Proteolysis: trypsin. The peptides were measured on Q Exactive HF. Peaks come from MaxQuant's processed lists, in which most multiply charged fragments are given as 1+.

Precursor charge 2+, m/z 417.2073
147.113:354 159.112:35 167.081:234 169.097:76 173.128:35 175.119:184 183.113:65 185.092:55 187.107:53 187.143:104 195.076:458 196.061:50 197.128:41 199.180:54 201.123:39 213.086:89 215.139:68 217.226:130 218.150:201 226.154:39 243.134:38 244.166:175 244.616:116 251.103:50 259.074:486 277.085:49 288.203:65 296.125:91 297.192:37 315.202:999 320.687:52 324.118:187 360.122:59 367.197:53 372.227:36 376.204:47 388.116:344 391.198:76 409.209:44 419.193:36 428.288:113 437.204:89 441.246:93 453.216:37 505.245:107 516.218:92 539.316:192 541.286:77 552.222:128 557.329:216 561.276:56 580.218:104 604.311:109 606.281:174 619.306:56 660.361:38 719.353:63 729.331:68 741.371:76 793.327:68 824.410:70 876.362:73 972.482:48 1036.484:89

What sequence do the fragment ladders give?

Taking the precursor at m/z 417.2073 with its charge of 2+, we get a neutral mass of 832.400 Da.

For the y series, read from the C-terminus and start from water plus a proton (19.018):
y1 147.113: +128.095 = K
y2 218.150: +71.037 = A
y3 315.202: +97.052 = P
y4 428.288: +113.086 = L/I
y5 557.329: +129.041 = E
Mass difference, last y ion to MH+: 276.08 = possibly E + M(+15.99) (order not shown)

So far the sequence reads [276.08]ELPAK, with masses in place of the unread parts. Any L could be I.

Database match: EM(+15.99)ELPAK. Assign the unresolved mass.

276.08 Da is EM(+15.99), whose residues add up to 276.078.
Whole peptide: calculated 832.400 Da, measured 832.400.

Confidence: 99%
Explained peaks: 315.20 (y3); 259.07 (b2-H2O); 147.11 (y1); 388.12 (b3-H2O); 557.33 (y5); 218.15 (y2); 539.32 (y5-H2O); 428.29 (y4); 213.09 (b2-CH4SO); 277.09 (b2); 201.12 (y2-NH3); 297.19 (y3-H2O)